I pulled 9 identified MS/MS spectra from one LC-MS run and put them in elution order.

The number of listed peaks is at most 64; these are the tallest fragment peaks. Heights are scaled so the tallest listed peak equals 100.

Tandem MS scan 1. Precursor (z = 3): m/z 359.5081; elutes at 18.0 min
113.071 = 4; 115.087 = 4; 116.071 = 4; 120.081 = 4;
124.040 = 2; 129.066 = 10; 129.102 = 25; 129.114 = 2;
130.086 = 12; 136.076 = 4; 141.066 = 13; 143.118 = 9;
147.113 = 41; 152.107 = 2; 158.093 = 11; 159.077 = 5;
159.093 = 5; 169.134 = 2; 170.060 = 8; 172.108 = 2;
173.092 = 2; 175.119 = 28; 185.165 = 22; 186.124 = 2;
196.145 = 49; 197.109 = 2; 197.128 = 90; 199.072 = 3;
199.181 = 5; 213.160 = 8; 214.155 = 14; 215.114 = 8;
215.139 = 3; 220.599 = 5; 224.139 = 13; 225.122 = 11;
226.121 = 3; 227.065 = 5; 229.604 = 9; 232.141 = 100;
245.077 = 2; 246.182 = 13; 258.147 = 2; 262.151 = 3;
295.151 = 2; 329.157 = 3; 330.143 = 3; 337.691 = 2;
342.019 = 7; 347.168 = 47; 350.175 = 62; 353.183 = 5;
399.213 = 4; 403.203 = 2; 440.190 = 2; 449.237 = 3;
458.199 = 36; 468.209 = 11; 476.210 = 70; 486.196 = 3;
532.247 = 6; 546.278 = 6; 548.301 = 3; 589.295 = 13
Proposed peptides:
- GETDKFHSR [probable, 85%]
- something else [outside chance, 15%]
Calculated monoisotopic mass: 1075.5047 Da
Explained intensity: 7%
Labelled peaks:
113.071 = 4 (unassigned); 115.087 = 4 (unassigned); 116.071 = 4 (unassigned); 120.081 = 4 (immonium F);
124.040 = 2 (unassigned); 129.066 = 10 (unassigned); 129.102 = 25 (unassigned); 129.114 = 2 (immonium R);
130.086 = 12 (unassigned); 136.076 = 4 (unassigned); 141.066 = 13 (unassigned); 143.118 = 9 (unassigned);
147.113 = 41 (unassigned); 152.107 = 2 (unassigned); 158.093 = 11 (y1-NH3); 159.077 = 5 (a2);
159.093 = 5 (unassigned); 169.134 = 2 (unassigned); 170.060 = 8 (unassigned); 172.108 = 2 (unassigned);
173.092 = 2 (unassigned); 175.119 = 28 (y1); 185.165 = 22 (unassigned); 186.124 = 2 (unassigned);
196.145 = 49 (unassigned); 197.109 = 2 (unassigned); 197.128 = 90 (unassigned); 199.072 = 3 (unassigned);
199.181 = 5 (unassigned); 213.160 = 8 (unassigned); 214.155 = 14 (unassigned); 215.114 = 8 (unassigned);
215.139 = 3 (unassigned); 220.599 = 5 (unassigned); 224.139 = 13 (unassigned); 225.122 = 11 (unassigned);
226.121 = 3 (unassigned); 227.065 = 5 (unassigned); 229.604 = 9 (unassigned); 232.141 = 100 (unassigned);
245.077 = 2 (unassigned); 246.182 = 13 (unassigned); 258.147 = 2 (unassigned); 262.151 = 3 (y2);
295.151 = 2 (unassigned); 329.157 = 3 (unassigned); 330.143 = 3 (unassigned); 337.691 = 2 (y5 2+);
342.019 = 7 (unassigned); 347.168 = 47 (unassigned); 350.175 = 62 (unassigned); 353.183 = 5 (unassigned);
399.213 = 4 (y3); 403.203 = 2 (unassigned); 440.190 = 2 (unassigned); 449.237 = 3 (unassigned);
458.199 = 36 (unassigned); 468.209 = 11 (unassigned); 476.210 = 70 (unassigned); 486.196 = 3 (unassigned);
532.247 = 6 (unassigned); 546.278 = 6 (y4); 548.301 = 3 (unassigned); 589.295 = 13 (unassigned)

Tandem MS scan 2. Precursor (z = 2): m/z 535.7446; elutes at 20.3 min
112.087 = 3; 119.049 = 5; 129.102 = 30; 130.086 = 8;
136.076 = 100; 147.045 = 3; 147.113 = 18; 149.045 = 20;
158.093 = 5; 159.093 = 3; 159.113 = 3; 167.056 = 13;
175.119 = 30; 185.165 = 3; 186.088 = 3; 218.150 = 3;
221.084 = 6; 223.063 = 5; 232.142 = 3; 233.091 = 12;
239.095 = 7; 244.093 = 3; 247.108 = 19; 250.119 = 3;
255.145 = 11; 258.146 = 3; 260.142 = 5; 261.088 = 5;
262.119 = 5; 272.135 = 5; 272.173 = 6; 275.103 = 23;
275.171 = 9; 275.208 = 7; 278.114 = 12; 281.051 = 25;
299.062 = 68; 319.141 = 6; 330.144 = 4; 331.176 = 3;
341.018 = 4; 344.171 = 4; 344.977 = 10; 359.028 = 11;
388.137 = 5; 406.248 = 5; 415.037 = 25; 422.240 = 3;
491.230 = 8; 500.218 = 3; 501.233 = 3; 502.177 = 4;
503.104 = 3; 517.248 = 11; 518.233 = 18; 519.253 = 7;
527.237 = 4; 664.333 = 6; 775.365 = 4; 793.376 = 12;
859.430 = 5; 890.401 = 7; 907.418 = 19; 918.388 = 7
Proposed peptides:
- YNEEEMKK [secure, 99%]
Calculated monoisotopic mass: 1069.4750 Da
Explained intensity: 35%
Labelled peaks:
112.087 = 3 (unassigned); 119.049 = 5 (unassigned); 129.102 = 30 (y1-H2O); 130.086 = 8 (y1-NH3);
136.076 = 100 (immonium Y); 147.045 = 3 (unassigned); 147.113 = 18 (y1); 149.045 = 20 (unassigned);
158.093 = 5 (unassigned); 159.093 = 3 (unassigned); 159.113 = 3 (unassigned); 167.056 = 13 (unassigned);
175.119 = 30 (unassigned); 185.165 = 3 (unassigned); 186.088 = 3 (unassigned); 218.150 = 3 (unassigned);
221.084 = 6 (unassigned); 223.063 = 5 (unassigned); 232.142 = 3 (unassigned); 233.091 = 12 (unassigned);
239.095 = 7 (unassigned); 244.093 = 3 (unassigned); 247.108 = 19 (unassigned); 250.119 = 3 (a2);
255.145 = 11 (unassigned); 258.146 = 3 (unassigned); 260.142 = 5 (unassigned); 261.088 = 5 (b2-NH3);
262.119 = 5 (unassigned); 272.135 = 5 (unassigned); 272.173 = 6 (unassigned); 275.103 = 23 (unassigned);
275.171 = 9 (unassigned); 275.208 = 7 (y2); 278.114 = 12 (b2); 281.051 = 25 (unassigned);
299.062 = 68 (unassigned); 319.141 = 6 (unassigned); 330.144 = 4 (unassigned); 331.176 = 3 (unassigned);
341.018 = 4 (unassigned); 344.171 = 4 (unassigned); 344.977 = 10 (unassigned); 359.028 = 11 (unassigned);
388.137 = 5 (internal-EEE); 406.248 = 5 (y3); 415.037 = 25 (unassigned); 422.240 = 3 (unassigned);
491.230 = 8 (unassigned); 500.218 = 3 (unassigned); 501.233 = 3 (unassigned); 502.177 = 4 (internal-NEEE);
503.104 = 3 (unassigned); 517.248 = 11 (unassigned); 518.233 = 18 (unassigned); 519.253 = 7 (unassigned);
527.237 = 4 (prec-NH3 2+); 664.333 = 6 (y5); 775.365 = 4 (y6-H2O); 793.376 = 12 (y6);
859.430 = 5 (unassigned); 890.401 = 7 (unassigned); 907.418 = 19 (y7); 918.388 = 7 (unassigned)

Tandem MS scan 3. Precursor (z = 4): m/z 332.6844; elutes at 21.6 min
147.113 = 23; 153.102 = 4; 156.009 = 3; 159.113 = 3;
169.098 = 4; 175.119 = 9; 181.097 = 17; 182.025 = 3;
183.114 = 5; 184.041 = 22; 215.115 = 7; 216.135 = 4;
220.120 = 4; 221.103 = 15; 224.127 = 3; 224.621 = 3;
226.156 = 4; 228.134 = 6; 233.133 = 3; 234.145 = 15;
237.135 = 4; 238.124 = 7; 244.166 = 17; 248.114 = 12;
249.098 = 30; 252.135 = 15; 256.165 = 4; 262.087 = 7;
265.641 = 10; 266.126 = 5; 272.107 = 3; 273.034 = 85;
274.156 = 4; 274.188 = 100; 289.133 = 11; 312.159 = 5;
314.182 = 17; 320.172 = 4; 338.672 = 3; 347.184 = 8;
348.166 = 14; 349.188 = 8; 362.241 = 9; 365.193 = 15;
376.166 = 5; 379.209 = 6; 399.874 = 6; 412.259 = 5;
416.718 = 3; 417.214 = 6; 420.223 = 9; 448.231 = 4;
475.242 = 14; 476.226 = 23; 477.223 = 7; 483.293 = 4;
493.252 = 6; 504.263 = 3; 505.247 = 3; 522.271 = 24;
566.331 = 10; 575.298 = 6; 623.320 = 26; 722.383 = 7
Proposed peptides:
- IQHVQVTC(cam)KSK [secure, 99%]
Calculated monoisotopic mass: 1326.7078 Da
Explained intensity: 18%
Labelled peaks:
147.113 = 23 (y1); 153.102 = 4 (unassigned); 156.009 = 3 (unassigned); 159.113 = 3 (unassigned);
169.098 = 4 (unassigned); 175.119 = 9 (unassigned); 181.097 = 17 (unassigned); 182.025 = 3 (unassigned);
183.114 = 5 (unassigned); 184.041 = 22 (unassigned); 215.115 = 7 (unassigned); 216.135 = 4 (y2-H2O);
220.120 = 4 (unassigned); 221.103 = 15 (unassigned); 224.127 = 3 (unassigned); 224.621 = 3 (unassigned);
226.156 = 4 (unassigned); 228.134 = 6 (unassigned); 233.133 = 3 (unassigned); 234.145 = 15 (y2);
237.135 = 4 (unassigned); 238.124 = 7 (unassigned); 244.166 = 17 (unassigned); 248.114 = 12 (unassigned);
249.098 = 30 (unassigned); 252.135 = 15 (unassigned); 256.165 = 4 (unassigned); 262.087 = 7 (unassigned);
265.641 = 10 (unassigned); 266.126 = 5 (unassigned); 272.107 = 3 (unassigned); 273.034 = 85 (unassigned);
274.156 = 4 (unassigned); 274.188 = 100 (unassigned); 289.133 = 11 (unassigned); 312.159 = 5 (y5 2+);
314.182 = 17 (unassigned); 320.172 = 4 (unassigned); 338.672 = 3 (unassigned); 347.184 = 8 (unassigned);
348.166 = 14 (unassigned); 349.188 = 8 (unassigned); 362.241 = 9 (y3); 365.193 = 15 (unassigned);
376.166 = 5 (unassigned); 379.209 = 6 (b3); 399.874 = 6 (unassigned); 412.259 = 5 (unassigned);
416.718 = 3 (y7-H2O 2+); 417.214 = 6 (y7-NH3 2+); 420.223 = 9 (unassigned); 448.231 = 4 (unassigned);
475.242 = 14 (unassigned); 476.226 = 23 (unassigned); 477.223 = 7 (unassigned); 483.293 = 4 (unassigned);
493.252 = 6 (unassigned); 504.263 = 3 (y4-H2O); 505.247 = 3 (y4-NH3); 522.271 = 24 (y4);
566.331 = 10 (unassigned); 575.298 = 6 (unassigned); 623.320 = 26 (y5); 722.383 = 7 (y6)

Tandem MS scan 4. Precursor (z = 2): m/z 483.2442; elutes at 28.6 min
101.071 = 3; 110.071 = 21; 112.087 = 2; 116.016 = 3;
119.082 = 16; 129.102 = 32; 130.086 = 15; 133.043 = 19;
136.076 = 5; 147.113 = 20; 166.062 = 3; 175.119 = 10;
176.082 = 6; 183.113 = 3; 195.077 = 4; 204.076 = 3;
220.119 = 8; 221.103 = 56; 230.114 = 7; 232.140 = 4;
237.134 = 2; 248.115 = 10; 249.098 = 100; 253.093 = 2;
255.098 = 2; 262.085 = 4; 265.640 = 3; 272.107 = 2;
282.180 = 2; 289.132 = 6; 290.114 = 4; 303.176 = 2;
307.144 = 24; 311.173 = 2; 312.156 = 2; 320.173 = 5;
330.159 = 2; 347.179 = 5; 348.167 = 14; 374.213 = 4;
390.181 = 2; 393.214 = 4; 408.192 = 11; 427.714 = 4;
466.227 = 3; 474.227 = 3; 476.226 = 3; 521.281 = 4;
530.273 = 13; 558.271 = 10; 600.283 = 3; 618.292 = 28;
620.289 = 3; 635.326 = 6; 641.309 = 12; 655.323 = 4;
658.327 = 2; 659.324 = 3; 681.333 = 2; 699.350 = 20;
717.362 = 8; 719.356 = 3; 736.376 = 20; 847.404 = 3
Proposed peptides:
- TQTNFAQR [probable, 90%]
Calculated monoisotopic mass: 964.4726 Da
Explained intensity: 15%
Labelled peaks:
101.071 = 3 (immonium Q); 110.071 = 21 (unassigned); 112.087 = 2 (immonium R-NH3); 116.016 = 3 (unassigned);
119.082 = 16 (unassigned); 129.102 = 32 (unassigned); 130.086 = 15 (unassigned); 133.043 = 19 (unassigned);
136.076 = 5 (unassigned); 147.113 = 20 (unassigned); 166.062 = 3 (unassigned); 175.119 = 10 (y1);
176.082 = 6 (unassigned); 183.113 = 3 (unassigned); 195.077 = 4 (unassigned); 204.076 = 3 (unassigned);
220.119 = 8 (unassigned); 221.103 = 56 (unassigned); 230.114 = 7 (b2); 232.140 = 4 (unassigned);
237.134 = 2 (unassigned); 248.115 = 10 (unassigned); 249.098 = 100 (unassigned); 253.093 = 2 (unassigned);
255.098 = 2 (unassigned); 262.085 = 4 (unassigned); 265.640 = 3 (unassigned); 272.107 = 2 (unassigned);
282.180 = 2 (unassigned); 289.132 = 6 (unassigned); 290.114 = 4 (unassigned); 303.176 = 2 (y2);
307.144 = 24 (unassigned); 311.173 = 2 (unassigned); 312.156 = 2 (unassigned); 320.173 = 5 (unassigned);
330.159 = 2 (unassigned); 347.179 = 5 (unassigned); 348.167 = 14 (unassigned); 374.213 = 4 (y3);
390.181 = 2 (unassigned); 393.214 = 4 (unassigned); 408.192 = 11 (unassigned); 427.714 = 4 (unassigned);
466.227 = 3 (unassigned); 474.227 = 3 (unassigned); 476.226 = 3 (unassigned); 521.281 = 4 (y4);
530.273 = 13 (unassigned); 558.271 = 10 (unassigned); 600.283 = 3 (unassigned); 618.292 = 28 (y5-NH3);
620.289 = 3 (unassigned); 635.326 = 6 (y5); 641.309 = 12 (unassigned); 655.323 = 4 (unassigned);
658.327 = 2 (unassigned); 659.324 = 3 (unassigned); 681.333 = 2 (unassigned); 699.350 = 20 (unassigned);
717.362 = 8 (unassigned); 719.356 = 3 (y6-NH3); 736.376 = 20 (y6); 847.404 = 3 (y7-NH3)

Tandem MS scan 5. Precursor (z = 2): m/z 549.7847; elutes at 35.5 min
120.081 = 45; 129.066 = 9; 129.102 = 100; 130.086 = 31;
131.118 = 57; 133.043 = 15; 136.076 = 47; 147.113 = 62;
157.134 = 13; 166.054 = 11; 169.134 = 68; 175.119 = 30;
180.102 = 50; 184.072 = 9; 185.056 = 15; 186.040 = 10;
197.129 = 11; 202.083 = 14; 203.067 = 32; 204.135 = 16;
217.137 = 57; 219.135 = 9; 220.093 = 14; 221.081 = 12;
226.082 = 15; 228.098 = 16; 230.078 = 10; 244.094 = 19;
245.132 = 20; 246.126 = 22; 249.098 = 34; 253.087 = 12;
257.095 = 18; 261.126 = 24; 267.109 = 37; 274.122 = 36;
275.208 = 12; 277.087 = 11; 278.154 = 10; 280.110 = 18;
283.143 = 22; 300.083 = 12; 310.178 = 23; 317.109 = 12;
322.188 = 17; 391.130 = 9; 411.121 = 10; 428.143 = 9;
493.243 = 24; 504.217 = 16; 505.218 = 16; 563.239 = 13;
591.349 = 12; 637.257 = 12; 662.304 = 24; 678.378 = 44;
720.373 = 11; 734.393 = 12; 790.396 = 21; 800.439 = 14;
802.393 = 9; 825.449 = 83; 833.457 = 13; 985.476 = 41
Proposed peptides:
- IC(cam)FSTNTKK [secure, 99%]
Calculated monoisotopic mass: 1097.5539 Da
Explained intensity: 34%
Labelled peaks:
120.081 = 45 (immonium F); 129.066 = 9 (unassigned); 129.102 = 100 (y1-H2O); 130.086 = 31 (y1-NH3);
131.118 = 57 (unassigned); 133.043 = 15 (immonium C(cam)); 136.076 = 47 (unassigned); 147.113 = 62 (y1);
157.134 = 13 (unassigned); 166.054 = 11 (unassigned); 169.134 = 68 (unassigned); 175.119 = 30 (unassigned);
180.102 = 50 (unassigned); 184.072 = 9 (unassigned); 185.056 = 15 (unassigned); 186.040 = 10 (unassigned);
197.129 = 11 (unassigned); 202.083 = 14 (unassigned); 203.067 = 32 (unassigned); 204.135 = 16 (unassigned);
217.137 = 57 (unassigned); 219.135 = 9 (unassigned); 220.093 = 14 (unassigned); 221.081 = 12 (unassigned);
226.082 = 15 (unassigned); 228.098 = 16 (unassigned); 230.078 = 10 (unassigned); 244.094 = 19 (unassigned);
245.132 = 20 (unassigned); 246.126 = 22 (a2); 249.098 = 34 (unassigned); 253.087 = 12 (unassigned);
257.095 = 18 (unassigned); 261.126 = 24 (unassigned); 267.109 = 37 (unassigned); 274.122 = 36 (b2);
275.208 = 12 (y2); 277.087 = 11 (unassigned); 278.154 = 10 (unassigned); 280.110 = 18 (unassigned);
283.143 = 22 (unassigned); 300.083 = 12 (unassigned); 310.178 = 23 (unassigned); 317.109 = 12 (unassigned);
322.188 = 17 (unassigned); 391.130 = 9 (unassigned); 411.121 = 10 (unassigned); 428.143 = 9 (unassigned);
493.243 = 24 (y8 2+); 504.217 = 16 (unassigned); 505.218 = 16 (unassigned); 563.239 = 13 (unassigned);
591.349 = 12 (y5); 637.257 = 12 (unassigned); 662.304 = 24 (unassigned); 678.378 = 44 (y6);
720.373 = 11 (unassigned); 734.393 = 12 (unassigned); 790.396 = 21 (unassigned); 800.439 = 14 (unassigned);
802.393 = 9 (unassigned); 825.449 = 83 (y7); 833.457 = 13 (unassigned); 985.476 = 41 (y8)

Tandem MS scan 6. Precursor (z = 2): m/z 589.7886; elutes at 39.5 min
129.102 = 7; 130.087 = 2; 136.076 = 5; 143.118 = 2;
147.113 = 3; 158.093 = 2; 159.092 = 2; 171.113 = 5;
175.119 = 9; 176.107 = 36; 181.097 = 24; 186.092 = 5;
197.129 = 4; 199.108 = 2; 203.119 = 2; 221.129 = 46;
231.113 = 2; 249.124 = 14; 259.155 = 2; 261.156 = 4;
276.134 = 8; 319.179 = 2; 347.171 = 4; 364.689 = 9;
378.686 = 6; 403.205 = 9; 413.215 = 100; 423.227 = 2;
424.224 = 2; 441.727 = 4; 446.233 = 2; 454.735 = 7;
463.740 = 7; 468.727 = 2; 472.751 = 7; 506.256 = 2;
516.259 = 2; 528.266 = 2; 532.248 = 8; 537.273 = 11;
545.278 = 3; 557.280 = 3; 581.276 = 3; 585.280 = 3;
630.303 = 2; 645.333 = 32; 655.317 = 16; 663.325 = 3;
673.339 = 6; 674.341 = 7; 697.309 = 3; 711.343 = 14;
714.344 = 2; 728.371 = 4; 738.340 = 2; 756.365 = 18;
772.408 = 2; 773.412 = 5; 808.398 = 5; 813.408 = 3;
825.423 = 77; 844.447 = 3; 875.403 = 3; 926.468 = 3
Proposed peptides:
- RFPDNPNYR [probable, 90%]
Calculated monoisotopic mass: 1177.5629 Da
Explained intensity: 6%
Labelled peaks:
129.102 = 7 (unassigned); 130.087 = 2 (unassigned); 136.076 = 5 (immonium Y); 143.118 = 2 (unassigned);
147.113 = 3 (unassigned); 158.093 = 2 (y1-NH3); 159.092 = 2 (unassigned); 171.113 = 5 (unassigned);
175.119 = 9 (y1); 176.107 = 36 (unassigned); 181.097 = 24 (unassigned); 186.092 = 5 (unassigned);
197.129 = 4 (unassigned); 199.108 = 2 (unassigned); 203.119 = 2 (unassigned); 221.129 = 46 (unassigned);
231.113 = 2 (unassigned); 249.124 = 14 (unassigned); 259.155 = 2 (unassigned); 261.156 = 4 (unassigned);
276.134 = 8 (unassigned); 319.179 = 2 (unassigned); 347.171 = 4 (unassigned); 364.689 = 9 (unassigned);
378.686 = 6 (unassigned); 403.205 = 9 (unassigned); 413.215 = 100 (unassigned); 423.227 = 2 (unassigned);
424.224 = 2 (unassigned); 441.727 = 4 (unassigned); 446.233 = 2 (unassigned); 454.735 = 7 (unassigned);
463.740 = 7 (unassigned); 468.727 = 2 (unassigned); 472.751 = 7 (unassigned); 506.256 = 2 (unassigned);
516.259 = 2 (b4); 528.266 = 2 (unassigned); 532.248 = 8 (y4-NH3); 537.273 = 11 (unassigned);
545.278 = 3 (unassigned); 557.280 = 3 (unassigned); 581.276 = 3 (prec-NH3 2+); 585.280 = 3 (unassigned);
630.303 = 2 (b5); 645.333 = 32 (unassigned); 655.317 = 16 (unassigned); 663.325 = 3 (y5);
673.339 = 6 (unassigned); 674.341 = 7 (unassigned); 697.309 = 3 (unassigned); 711.343 = 14 (unassigned);
714.344 = 2 (unassigned); 728.371 = 4 (unassigned); 738.340 = 2 (unassigned); 756.365 = 18 (unassigned);
772.408 = 2 (unassigned); 773.412 = 5 (unassigned); 808.398 = 5 (unassigned); 813.408 = 3 (unassigned);
825.423 = 77 (unassigned); 844.447 = 3 (unassigned); 875.403 = 3 (y7); 926.468 = 3 (unassigned)

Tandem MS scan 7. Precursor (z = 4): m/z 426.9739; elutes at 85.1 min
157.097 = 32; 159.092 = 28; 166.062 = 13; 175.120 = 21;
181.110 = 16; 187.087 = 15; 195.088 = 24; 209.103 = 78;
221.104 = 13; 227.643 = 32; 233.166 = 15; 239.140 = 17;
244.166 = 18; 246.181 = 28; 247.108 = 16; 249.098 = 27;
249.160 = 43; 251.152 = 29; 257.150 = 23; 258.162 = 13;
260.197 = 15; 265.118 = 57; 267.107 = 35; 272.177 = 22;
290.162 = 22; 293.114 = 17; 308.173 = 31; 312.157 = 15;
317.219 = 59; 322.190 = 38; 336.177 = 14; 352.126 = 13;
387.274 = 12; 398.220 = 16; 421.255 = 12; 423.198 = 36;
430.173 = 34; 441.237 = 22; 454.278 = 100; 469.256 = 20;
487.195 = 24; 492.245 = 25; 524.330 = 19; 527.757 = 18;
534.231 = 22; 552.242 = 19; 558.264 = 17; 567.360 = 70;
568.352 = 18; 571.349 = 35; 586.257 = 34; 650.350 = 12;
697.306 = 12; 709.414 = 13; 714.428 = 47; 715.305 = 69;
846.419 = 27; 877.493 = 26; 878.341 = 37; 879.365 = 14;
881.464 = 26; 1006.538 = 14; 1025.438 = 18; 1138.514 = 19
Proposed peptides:
- LYEHGVEYFLHAVK [secure, 99%]
Calculated monoisotopic mass: 1703.8671 Da
Explained intensity: 39%
Labelled peaks:
157.097 = 32 (unassigned); 159.092 = 28 (unassigned); 166.062 = 13 (unassigned); 175.120 = 21 (unassigned);
181.110 = 16 (unassigned); 187.087 = 15 (unassigned); 195.088 = 24 (unassigned); 209.103 = 78 (unassigned);
221.104 = 13 (unassigned); 227.643 = 32 (y4 2+); 233.166 = 15 (unassigned); 239.140 = 17 (unassigned);
244.166 = 18 (unassigned); 246.181 = 28 (y2); 247.108 = 16 (unassigned); 249.098 = 27 (unassigned);
249.160 = 43 (a2); 251.152 = 29 (unassigned); 257.150 = 23 (unassigned); 258.162 = 13 (unassigned);
260.197 = 15 (unassigned); 265.118 = 57 (unassigned); 267.107 = 35 (unassigned); 272.177 = 22 (unassigned);
290.162 = 22 (unassigned); 293.114 = 17 (unassigned); 308.173 = 31 (internal-HAV); 312.157 = 15 (unassigned);
317.219 = 59 (y3); 322.190 = 38 (internal-LHA); 336.177 = 14 (y8 3+); 352.126 = 13 (unassigned);
387.274 = 12 (unassigned); 398.220 = 16 (internal-FLH); 421.255 = 12 (internal-LHAV); 423.198 = 36 (internal-EHGV);
430.173 = 34 (internal-YEH); 441.237 = 22 (unassigned); 454.278 = 100 (y4); 469.256 = 20 (internal-FLHA);
487.195 = 24 (internal-YEHG); 492.245 = 25 (unassigned); 524.330 = 19 (unassigned); 527.757 = 18 (unassigned);
534.231 = 22 (unassigned); 552.242 = 19 (unassigned); 558.264 = 17 (unassigned); 567.360 = 70 (y5);
568.352 = 18 (unassigned); 571.349 = 35 (unassigned); 586.257 = 34 (unassigned); 650.350 = 12 (y11 2+);
697.306 = 12 (unassigned); 709.414 = 13 (unassigned); 714.428 = 47 (y6); 715.305 = 69 (unassigned);
846.419 = 27 (unassigned); 877.493 = 26 (y7); 878.341 = 37 (unassigned); 879.365 = 14 (unassigned);
881.464 = 26 (unassigned); 1006.538 = 14 (y8); 1025.438 = 18 (unassigned); 1138.514 = 19 (b9)

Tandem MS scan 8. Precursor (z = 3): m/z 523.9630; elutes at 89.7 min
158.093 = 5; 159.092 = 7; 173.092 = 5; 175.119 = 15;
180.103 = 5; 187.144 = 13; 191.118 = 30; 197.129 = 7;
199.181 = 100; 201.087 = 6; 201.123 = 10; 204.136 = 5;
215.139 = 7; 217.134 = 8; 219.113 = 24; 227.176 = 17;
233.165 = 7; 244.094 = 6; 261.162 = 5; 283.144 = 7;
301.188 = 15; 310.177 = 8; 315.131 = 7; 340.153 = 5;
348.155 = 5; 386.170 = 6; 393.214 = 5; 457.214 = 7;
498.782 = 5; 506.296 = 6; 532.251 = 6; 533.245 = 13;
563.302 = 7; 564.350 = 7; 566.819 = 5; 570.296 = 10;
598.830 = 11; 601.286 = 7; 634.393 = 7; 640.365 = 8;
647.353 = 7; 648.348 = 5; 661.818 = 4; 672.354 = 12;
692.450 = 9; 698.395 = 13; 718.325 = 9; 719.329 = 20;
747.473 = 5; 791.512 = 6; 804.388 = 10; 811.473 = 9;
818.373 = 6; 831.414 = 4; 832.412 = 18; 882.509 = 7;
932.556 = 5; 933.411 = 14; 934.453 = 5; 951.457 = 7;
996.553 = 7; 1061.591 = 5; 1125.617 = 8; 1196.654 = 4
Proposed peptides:
- LIFAENAIKLM(ox)YK [secure, 99%]
Calculated monoisotopic mass: 1568.8636 Da
Explained intensity: 43%
Labelled peaks:
158.093 = 5 (unassigned); 159.092 = 7 (unassigned); 173.092 = 5 (unassigned); 175.119 = 15 (unassigned);
180.103 = 5 (unassigned); 187.144 = 13 (unassigned); 191.118 = 30 (unassigned); 197.129 = 7 (unassigned);
199.181 = 100 (a2); 201.087 = 6 (unassigned); 201.123 = 10 (unassigned); 204.136 = 5 (unassigned);
215.139 = 7 (unassigned); 217.134 = 8 (unassigned); 219.113 = 24 (unassigned); 227.176 = 17 (b2);
233.165 = 7 (unassigned); 244.094 = 6 (unassigned); 261.162 = 5 (unassigned); 283.144 = 7 (unassigned);
301.188 = 15 (unassigned); 310.177 = 8 (y2); 315.131 = 7 (internal-AEN); 340.153 = 5 (unassigned);
348.155 = 5 (internal-FAE); 386.170 = 6 (internal-AENA); 393.214 = 5 (y3-CH4SO); 457.214 = 7 (y3);
498.782 = 5 (y8 2+); 506.296 = 6 (y4-CH4SO); 532.251 = 6 (unassigned); 533.245 = 13 (unassigned);
563.302 = 7 (y9 2+); 564.350 = 7 (unassigned); 566.819 = 5 (y10-CH4SO 2+); 570.296 = 10 (y4);
598.830 = 11 (y10 2+); 601.286 = 7 (unassigned); 634.393 = 7 (y5-CH4SO); 640.365 = 8 (unassigned);
647.353 = 7 (unassigned); 648.348 = 5 (unassigned); 661.818 = 4 (unassigned); 672.354 = 12 (y11 2+);
692.450 = 9 (unassigned); 698.395 = 13 (y5); 718.325 = 9 (unassigned); 719.329 = 20 (unassigned);
747.473 = 5 (y6-CH4SO); 791.512 = 6 (unassigned); 804.388 = 10 (unassigned); 811.473 = 9 (y6);
818.373 = 6 (unassigned); 831.414 = 4 (unassigned); 832.412 = 18 (unassigned); 882.509 = 7 (y7);
932.556 = 5 (y8-CH4SO); 933.411 = 14 (unassigned); 934.453 = 5 (unassigned); 951.457 = 7 (unassigned);
996.553 = 7 (y8); 1061.591 = 5 (unassigned); 1125.617 = 8 (y9); 1196.654 = 4 (y10)

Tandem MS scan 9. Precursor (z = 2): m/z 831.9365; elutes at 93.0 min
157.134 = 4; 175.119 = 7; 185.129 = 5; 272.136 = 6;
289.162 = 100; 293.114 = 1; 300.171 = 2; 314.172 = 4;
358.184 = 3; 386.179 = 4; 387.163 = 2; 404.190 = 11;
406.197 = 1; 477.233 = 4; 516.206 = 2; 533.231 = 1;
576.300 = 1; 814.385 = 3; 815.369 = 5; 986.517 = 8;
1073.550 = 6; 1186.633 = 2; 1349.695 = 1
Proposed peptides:
- ALEYLSPALEVSAGDK [probable, 90%]
Calculated monoisotopic mass: 1661.8512 Da
Explained intensity: 19%
Labelled peaks:
157.134 = 4 (a2); 175.119 = 7 (unassigned); 185.129 = 5 (b2); 272.136 = 6 (unassigned);
289.162 = 100 (unassigned); 293.114 = 1 (unassigned); 300.171 = 2 (unassigned); 314.172 = 4 (b3);
358.184 = 3 (unassigned); 386.179 = 4 (unassigned); 387.163 = 2 (unassigned); 404.190 = 11 (unassigned);
406.197 = 1 (unassigned); 477.233 = 4 (b4); 516.206 = 2 (unassigned); 533.231 = 1 (unassigned);
576.300 = 1 (y6); 814.385 = 3 (unassigned); 815.369 = 5 (unassigned); 986.517 = 8 (y10);
1073.550 = 6 (y11); 1186.633 = 2 (b11); 1349.695 = 1 (y13)

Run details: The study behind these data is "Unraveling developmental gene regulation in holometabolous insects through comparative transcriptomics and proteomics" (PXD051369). The sample derives from Bombyx mori. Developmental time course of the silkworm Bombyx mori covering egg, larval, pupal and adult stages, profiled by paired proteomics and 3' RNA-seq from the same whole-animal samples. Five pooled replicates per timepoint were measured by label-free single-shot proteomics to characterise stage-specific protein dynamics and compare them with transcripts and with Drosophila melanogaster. Sample conditions: material: whole animal; time: egg, freshly laid (white); stage: egg. Digested with trypsin. The fragmentation method was HCD, and the measurements were made on Orbitrap Exploris 480.